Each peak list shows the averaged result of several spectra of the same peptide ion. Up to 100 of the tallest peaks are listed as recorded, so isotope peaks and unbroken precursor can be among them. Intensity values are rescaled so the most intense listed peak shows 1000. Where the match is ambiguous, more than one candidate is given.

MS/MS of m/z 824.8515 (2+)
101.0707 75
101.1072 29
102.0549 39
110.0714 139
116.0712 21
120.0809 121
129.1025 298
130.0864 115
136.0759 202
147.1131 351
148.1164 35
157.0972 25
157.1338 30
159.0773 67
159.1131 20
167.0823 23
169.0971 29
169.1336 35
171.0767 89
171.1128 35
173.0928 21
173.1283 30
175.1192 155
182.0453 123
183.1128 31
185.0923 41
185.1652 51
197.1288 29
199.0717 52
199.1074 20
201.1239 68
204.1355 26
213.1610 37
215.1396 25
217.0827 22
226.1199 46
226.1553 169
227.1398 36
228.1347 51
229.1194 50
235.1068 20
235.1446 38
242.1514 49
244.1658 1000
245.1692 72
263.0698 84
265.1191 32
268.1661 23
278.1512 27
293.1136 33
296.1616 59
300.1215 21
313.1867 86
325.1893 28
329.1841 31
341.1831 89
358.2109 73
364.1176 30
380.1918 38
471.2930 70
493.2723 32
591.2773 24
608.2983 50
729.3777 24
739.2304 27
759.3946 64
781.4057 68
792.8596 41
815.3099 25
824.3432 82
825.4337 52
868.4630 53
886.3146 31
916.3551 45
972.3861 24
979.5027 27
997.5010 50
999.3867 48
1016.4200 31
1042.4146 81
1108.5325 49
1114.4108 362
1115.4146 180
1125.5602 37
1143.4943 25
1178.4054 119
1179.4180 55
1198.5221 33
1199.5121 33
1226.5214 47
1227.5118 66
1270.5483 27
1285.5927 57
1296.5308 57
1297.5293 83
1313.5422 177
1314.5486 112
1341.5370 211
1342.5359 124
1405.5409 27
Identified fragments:
- y1 +K, 147.1131
- y2 +P, 244.1658
- y3 +N, 358.2109
- y4 +L, 471.2930
- y5 +D(+21.98), 608.2983
- y7 +FI, 868.4630
- y8 +E, 997.5010
- y9 +Q, 1125.5602
- y10 +C(+57.02), 1285.5927
- b2 +DM(+15.99), 263.0698
- b3 +T, 364.1176
- b9, 1178.4054
- b11 +LN, 1405.5409
- y1-18, 129.1025
- y1-17, 130.0864
- y2-18, 226.1553
- y2-17, 227.1398
- y3-17, 341.1831
- y5-17, 591.2773
- y8-18, 979.5027
- y9-17, 1108.5325
- b2-64, 199.0717
- b3-64, 300.1215
- b9-64, 1114.4108
- b10-64, 1227.5118
- b11-64, 1341.5370
- precursor-64^2, 792.8596
- internal LNP, 325.1893
- immonium Q, 101.0707
- immonium K, 101.1072
- immonium E, 102.0549
- immonium F, 120.0809
- y1 iso1, 148.1164
- y2 iso1, 245.1692
- b9-64 iso1, 1115.4146
- b9 iso1, 1179.4180
- b11-64 iso1, 1342.5359
Rank 1: DM(+15.99)TC(+57.02)QEFIDLNPK and a sodium ion in place of a proton (+21.982 Da), position not fixed by the fragments (99%)
Protein match: Acid stress chaperone HdeB (hdeB, P0AET2)
Taxon: Escherichia coli

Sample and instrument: The analysed material came from Escherichia coli. How were the ions fragmented? By HCD.